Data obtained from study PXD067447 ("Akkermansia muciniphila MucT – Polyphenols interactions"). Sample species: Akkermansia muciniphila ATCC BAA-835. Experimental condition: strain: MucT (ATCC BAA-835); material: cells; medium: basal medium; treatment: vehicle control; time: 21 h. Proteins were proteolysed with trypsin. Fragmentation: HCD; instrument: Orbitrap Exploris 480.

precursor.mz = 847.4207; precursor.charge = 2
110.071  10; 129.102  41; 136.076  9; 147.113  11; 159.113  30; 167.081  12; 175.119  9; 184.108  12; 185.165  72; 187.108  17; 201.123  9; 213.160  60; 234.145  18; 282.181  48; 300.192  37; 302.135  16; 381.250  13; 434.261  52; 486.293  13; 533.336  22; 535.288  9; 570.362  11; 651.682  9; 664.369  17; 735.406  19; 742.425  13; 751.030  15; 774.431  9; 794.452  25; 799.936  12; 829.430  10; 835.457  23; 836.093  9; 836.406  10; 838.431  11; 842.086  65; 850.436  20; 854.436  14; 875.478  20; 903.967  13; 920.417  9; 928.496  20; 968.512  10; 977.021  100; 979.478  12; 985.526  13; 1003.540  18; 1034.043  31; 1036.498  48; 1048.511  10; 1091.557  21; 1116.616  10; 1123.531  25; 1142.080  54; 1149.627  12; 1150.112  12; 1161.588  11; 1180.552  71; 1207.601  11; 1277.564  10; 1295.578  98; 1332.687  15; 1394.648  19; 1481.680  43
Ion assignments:
m/z 147.113: y1
m/z 234.145: y2
m/z 434.261: y4
m/z 664.369: y6
m/z 735.406: y7
m/z 850.436: y8
m/z 979.478: y9
m/z 1036.498: y10
m/z 1123.531: y11
m/z 1180.552: y12
m/z 1295.578: y13
m/z 1394.648: y14
m/z 1481.680: y15
m/z 213.160: b2
m/z 300.192: b3
m/z 129.102: y1-H2O
m/z 1277.564: y13-H2O
m/z 282.181: b3-H2O
m/z 381.250: b4-H2O
m/z 185.165: a2
m/z 159.113: internal SV-CO
m/z 187.108: internal SV
m/z 201.123: internal LS
m/z 302.135: internal SVD
Suggested sequence: VLSVDGSGEDAMVSLSK - 0.99
PTMs: none
Elemental formula: C70H120N18O28S
Precursor mass error: +1.7 ppm
Matched intensity: 53%
Protein match: HNH Cas9-type domain-containing protein (Amuc_2010, B2UP49)
Location: 931-947
Order taken from the database: V1-L2, M12-V13, S14-L15